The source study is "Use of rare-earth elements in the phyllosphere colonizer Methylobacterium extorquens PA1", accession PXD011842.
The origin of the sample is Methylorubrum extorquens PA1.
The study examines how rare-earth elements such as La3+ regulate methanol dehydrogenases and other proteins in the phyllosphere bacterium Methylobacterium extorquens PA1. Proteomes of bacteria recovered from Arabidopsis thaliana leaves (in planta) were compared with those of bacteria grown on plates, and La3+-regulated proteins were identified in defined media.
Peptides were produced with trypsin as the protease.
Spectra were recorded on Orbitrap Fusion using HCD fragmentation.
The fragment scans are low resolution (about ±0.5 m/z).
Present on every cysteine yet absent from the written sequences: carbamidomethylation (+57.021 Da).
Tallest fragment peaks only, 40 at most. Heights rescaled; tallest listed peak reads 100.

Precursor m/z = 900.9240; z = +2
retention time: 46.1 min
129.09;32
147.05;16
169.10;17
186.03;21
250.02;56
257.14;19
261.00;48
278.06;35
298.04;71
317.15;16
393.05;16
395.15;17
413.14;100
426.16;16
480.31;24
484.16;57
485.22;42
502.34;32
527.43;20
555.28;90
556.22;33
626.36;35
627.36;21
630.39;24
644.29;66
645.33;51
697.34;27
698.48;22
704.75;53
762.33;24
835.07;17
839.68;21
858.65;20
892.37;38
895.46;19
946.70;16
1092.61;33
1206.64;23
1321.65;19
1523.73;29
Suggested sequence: NYDSN[Deamidated]NFSDLKQINK (0.85); NYDSNN[Deamidated]FSDLKQINK (0.10)
The doubt is over which residue is modified.
Formula: C77H117N21O29 | Matched intensity: 40% | Cleavages seen: 9 of 14 | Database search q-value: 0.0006 | Neutral mass: 1799.833 Da | Order not shown by the fragments: N1-Y2, F7-S8, D9-L10, Q12-N14
Interpreted peaks for the leading candidate: 147.05 is y1, 502.34 is y4, 630.39 is y5, 858.65 is y7, 1092.61 is y9, 1206.64 is y10, 1321.65 is y11, 704.75 is y12(2+), 1523.73 is y13, 762.33 is y13(2+), 278.06 is b2, 393.05 is b3, 480.31 is b4, 129.09 is y1-H2O, 835.07 is y14-H2O(2+), 250.02 is a2, 261.00 is b2-NH3 or y2, 892.37 is prec-H2O(2+)